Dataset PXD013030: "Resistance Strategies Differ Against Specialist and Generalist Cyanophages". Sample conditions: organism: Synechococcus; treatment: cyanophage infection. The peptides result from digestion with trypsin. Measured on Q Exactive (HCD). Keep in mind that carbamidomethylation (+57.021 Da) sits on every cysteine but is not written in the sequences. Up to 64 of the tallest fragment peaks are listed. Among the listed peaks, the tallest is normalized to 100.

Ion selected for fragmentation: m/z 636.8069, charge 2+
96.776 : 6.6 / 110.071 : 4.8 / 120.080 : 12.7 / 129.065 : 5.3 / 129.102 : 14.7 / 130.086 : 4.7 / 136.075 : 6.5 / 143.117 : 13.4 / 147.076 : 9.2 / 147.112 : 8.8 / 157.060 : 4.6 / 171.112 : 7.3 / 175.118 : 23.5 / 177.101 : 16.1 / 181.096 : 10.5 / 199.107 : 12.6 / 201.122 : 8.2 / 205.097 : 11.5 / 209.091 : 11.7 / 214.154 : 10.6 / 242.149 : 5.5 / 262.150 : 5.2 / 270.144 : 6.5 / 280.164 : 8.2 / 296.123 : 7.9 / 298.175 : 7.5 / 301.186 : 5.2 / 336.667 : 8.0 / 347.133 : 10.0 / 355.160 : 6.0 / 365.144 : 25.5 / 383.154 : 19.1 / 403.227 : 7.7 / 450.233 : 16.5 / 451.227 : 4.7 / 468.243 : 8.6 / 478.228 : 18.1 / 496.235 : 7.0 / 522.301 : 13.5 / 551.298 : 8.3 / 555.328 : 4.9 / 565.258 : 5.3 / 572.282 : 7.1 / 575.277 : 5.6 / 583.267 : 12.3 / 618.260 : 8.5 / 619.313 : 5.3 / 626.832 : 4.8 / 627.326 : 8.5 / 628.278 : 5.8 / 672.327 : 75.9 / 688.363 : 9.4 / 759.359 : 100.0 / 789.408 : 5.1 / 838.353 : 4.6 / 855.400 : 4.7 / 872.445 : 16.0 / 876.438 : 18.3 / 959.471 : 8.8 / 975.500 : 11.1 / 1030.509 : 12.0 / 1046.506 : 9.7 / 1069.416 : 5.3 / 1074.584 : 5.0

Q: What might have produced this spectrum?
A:
  EPSSISPGDVER | near certain, 99%

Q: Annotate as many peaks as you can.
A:
  175.118 y1
  199.107 a2
  201.122 internal SI
  209.091 b2-H2O
  280.164 internal ISP-H2O
  296.123 b3-H2O
  298.175 internal ISP
  336.667 y6^2
  383.154 b4-H2O
  403.227 y3
  496.235 b5-H2O
  572.282 y11^2
  575.277 y5
  583.267 b6-H2O
  672.327 y6
  759.359 y7
  872.445 y8
  959.471 y9
  1046.506 y10

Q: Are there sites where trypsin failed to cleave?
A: Missed sites: 0.